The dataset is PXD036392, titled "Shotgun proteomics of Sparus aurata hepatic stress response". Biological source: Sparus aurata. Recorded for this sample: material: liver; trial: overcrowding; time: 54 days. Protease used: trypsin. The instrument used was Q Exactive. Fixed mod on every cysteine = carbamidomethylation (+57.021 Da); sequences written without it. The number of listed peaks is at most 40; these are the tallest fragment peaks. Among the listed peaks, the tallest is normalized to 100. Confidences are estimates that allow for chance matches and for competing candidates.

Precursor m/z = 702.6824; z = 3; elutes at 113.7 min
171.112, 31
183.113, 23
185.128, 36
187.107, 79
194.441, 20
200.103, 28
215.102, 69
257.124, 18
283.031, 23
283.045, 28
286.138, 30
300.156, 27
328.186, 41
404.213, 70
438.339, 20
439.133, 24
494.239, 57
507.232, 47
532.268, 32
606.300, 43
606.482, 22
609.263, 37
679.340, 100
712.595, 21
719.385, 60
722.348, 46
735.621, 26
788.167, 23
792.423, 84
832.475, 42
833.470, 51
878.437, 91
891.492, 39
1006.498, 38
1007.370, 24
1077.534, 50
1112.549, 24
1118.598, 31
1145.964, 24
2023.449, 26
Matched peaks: 171.112 is b2; 257.124 is int. QAG; 404.213 is y4; 532.268 is y5; 679.340 is y6; 792.423 is y7; 891.492 is y8
Peptide candidates:
  GIQEGTVESDAQVLFQAGEK (confidence 0.90)
PTMs: none
Error: -1.1 ppm
Bonds covered: 6 of 19
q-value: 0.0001
From protein: Annexin (ANXA5, A0A671YT50)
Location: 168-187
Taxon: Sparus aurata
Observed mass: 2105.025 Da